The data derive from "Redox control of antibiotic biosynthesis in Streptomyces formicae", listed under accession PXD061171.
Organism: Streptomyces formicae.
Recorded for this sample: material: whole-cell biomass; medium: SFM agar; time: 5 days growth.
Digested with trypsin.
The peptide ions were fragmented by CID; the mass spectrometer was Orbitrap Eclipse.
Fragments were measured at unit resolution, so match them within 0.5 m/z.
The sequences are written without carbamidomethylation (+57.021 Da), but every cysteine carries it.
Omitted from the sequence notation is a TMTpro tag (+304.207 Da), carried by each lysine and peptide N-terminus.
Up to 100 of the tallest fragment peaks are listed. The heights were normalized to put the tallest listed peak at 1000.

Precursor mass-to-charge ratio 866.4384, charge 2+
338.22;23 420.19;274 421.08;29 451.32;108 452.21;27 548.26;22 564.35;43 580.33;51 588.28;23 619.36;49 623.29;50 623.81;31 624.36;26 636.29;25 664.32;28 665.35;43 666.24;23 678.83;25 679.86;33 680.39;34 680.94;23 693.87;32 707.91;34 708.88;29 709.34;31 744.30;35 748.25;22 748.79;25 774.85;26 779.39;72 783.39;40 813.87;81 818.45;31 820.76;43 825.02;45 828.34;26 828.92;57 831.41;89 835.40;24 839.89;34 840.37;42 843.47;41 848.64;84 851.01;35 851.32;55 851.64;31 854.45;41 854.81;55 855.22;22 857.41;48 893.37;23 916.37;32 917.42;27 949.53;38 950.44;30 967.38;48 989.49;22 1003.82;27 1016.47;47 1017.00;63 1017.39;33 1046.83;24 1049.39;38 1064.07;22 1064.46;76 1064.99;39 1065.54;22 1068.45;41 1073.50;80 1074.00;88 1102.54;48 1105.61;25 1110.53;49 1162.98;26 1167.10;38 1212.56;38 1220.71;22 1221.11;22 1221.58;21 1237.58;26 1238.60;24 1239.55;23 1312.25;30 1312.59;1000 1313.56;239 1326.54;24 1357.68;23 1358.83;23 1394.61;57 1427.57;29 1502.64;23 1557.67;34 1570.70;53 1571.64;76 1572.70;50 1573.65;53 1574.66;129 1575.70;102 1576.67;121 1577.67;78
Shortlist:
- DPFTIAGVCEYR 0.99
PTMs: only the fixed ones
Theoretical neutral mass: 1730.8622 Da
Error: +0.0 ppm
Matched intensity: 35%
Bond coverage: 8 of 11
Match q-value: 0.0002
Source protein: YCII-related domain-containing protein (KY5_7083c, A0A291QK68)
Position in protein: 66-77
Taxon: Streptomyces formicae
Precursor neutral mass: 1730.862 Da
Order taken from the database: P2-F3, G7-V8, C9-E10
Fragment assignments: y2 (338.22), b1 (420.19), b1 iso1 (421.08), a3 (636.29), b3 (664.32), y5-NH3 (709.34), y6 (783.39), y7 (854.45), y8 (967.38), y9 (1068.45), b8 (1105.61), y11 (1312.59), y11 iso1 (1313.56), b10 (1394.61), b11 (1557.67)